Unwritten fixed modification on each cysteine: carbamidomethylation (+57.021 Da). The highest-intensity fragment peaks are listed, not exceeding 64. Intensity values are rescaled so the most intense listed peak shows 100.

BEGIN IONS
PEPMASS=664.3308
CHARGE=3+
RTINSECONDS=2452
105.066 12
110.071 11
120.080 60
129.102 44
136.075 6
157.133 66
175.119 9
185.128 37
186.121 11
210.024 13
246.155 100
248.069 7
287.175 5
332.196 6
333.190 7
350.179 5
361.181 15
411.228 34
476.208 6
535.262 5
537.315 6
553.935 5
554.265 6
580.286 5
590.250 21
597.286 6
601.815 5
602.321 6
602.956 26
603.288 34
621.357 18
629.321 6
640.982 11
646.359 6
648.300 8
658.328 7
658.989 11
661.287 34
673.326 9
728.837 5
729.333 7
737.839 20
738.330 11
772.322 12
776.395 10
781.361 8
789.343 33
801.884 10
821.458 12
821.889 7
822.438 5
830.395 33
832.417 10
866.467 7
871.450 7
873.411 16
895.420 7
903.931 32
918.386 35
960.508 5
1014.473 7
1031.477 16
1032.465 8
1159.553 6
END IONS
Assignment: ALFGKEADKLEQANDDAR, 0.99
Modified residues: none; Chemical formula: C84H135N25O31; Theoretical neutral mass: 1989.9756 Da; Error: -2.5 ppm; Share of listed intensity explained: 70%; Backbone bonds with an ion: 15 of 17; Protein: Trafficking protein particle complex subunit 5 (TRAPPC5, Q8IUR0); Residues: 96-113; Protein's organism: Homo sapiens; Observed mass: 1989.971 Da
Assignments: 246.155 is y2, 157.133 is a2, 120.080 is F immonium, 185.128 is b2, 918.386 is y8, 603.288 is y16^3 13C, 661.287 is y6, 830.395 is y15^2, 789.343 is y7, 903.931 is y16^2, 602.956 is y16^3, 590.250 is y5, 737.839 is y13^2, 1031.477 is y9, 873.411 is b16^2, 361.181 is y3, 772.322 is y7-NH3, 186.121 is GK internal, 801.884 is y14^2, 832.417 is b8, 175.119 is y1, 333.190 is FGK internal, 895.420 is y16-NH3^2, 658.328 is parent-H2O^3, 729.333 is y13-H2O^2 13C, 821.889 is y15-NH3^2, 332.196 is b3, 554.265 is y15^3 13C, 476.208 is y4, 629.321 is b6-NH3, 646.359 is b6, 960.508 is b9, 553.935 is y15^3, 728.837 is y13-H2O^2, 580.286 is y10^2

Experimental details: The sample material stems from Homo sapiens. Recorded for this sample: extract: whole proteome; method: triplex SILAC (light/medium/heavy), basic reversed-phase fractionation, Q Exactive; silac mix: light lenalidomide 1 uM, medium lenalidomide 10 uM, heavy DMSO; fraction: 17. Digestion enzyme: trypsin. Fragmentation mode: HCD.